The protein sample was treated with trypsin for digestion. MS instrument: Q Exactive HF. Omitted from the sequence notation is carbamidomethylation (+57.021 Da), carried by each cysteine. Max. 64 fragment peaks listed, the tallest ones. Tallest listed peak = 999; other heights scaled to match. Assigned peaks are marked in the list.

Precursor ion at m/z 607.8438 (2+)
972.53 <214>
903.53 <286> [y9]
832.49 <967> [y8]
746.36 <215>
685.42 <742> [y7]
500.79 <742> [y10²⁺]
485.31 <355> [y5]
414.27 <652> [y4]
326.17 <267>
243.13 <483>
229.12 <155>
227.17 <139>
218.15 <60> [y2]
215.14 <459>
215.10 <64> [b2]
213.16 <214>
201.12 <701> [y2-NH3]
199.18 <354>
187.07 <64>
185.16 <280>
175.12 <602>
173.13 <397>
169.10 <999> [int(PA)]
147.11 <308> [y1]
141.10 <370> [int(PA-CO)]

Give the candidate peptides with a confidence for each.
VDPAFSLAPVAK
Confidence in the match: near certain, 99%

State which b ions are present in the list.
b2.

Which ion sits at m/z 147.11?
Peak at m/z 147.11, assigned y1: the last residue (K), charge 1+.